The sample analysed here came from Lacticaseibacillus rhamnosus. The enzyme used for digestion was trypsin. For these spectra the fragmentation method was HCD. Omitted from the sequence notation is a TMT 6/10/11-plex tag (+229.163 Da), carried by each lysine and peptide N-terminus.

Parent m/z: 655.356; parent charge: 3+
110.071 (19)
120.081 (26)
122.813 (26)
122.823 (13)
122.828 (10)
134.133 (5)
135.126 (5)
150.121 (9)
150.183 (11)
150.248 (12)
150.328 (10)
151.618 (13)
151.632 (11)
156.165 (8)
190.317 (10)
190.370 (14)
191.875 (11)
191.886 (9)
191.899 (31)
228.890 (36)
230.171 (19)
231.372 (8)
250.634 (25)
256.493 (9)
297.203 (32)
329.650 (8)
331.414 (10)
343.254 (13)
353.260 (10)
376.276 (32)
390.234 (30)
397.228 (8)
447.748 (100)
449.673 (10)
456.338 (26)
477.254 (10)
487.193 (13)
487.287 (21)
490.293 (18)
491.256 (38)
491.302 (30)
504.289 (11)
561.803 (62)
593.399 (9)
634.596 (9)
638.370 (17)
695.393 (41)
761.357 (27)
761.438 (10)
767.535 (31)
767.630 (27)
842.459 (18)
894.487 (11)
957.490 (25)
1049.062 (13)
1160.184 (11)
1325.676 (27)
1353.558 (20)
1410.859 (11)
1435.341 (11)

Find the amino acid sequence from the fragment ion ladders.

Since the precursor at m/z 655.356 has charge 3+, its neutral mass is 1963.046 Da.

y-ion series, C-terminus onward, starting at 19.018 (water plus a proton):
y1 376.276: +357.258 = K(+229.16)
y2 491.302: +115.026 = D
y3 638.370: +147.068 = F
y4 695.393: +57.023 = G
y5 842.459: +147.066 = F
y6 957.490: +115.031 = D
MH+ minus the last y ion: 1006.56 = a gap of unknown composition

The b-ion series, read from the N-terminus, with a start of 1.007 (one proton):
b1 343.254: +342.247 = L/I with the terminal +229.16
b2 456.338: +113.084 = L/I
b3 593.399: +137.061 = H
b ion 894.487: +301.088 = a gap (could be D + W, in either order)

b 894.487 plus y 957.490 differs from the neutral mass plus two protons by 113.08 = L/I

Together the steps give LLH<301.088>LDFGFDK, with each open stretch written as its mass. L stands for leucine or isoleucine, which have the same mass.

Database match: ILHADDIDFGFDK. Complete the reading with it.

ADD accounts for the 301.088 gap (calc. 301.091).
The peptide's calculated mass is 1963.046 Da.

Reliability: firm
Assignments: 376.276 = y1, 491.302 = y2, 638.370 = y3, 695.393 = y4, 842.459 = y5, 957.490 = y6, 343.254 = b1, 456.338 = b2, 593.399 = b3, 297.203 = b3^2, 390.234 = b5^2, 894.487 = b6, 447.748 = b6^2, 504.289 = b7^2, 561.803 = b8^2, 110.071 = H immonium, 120.081 = F immonium, 230.171 = cleaved tag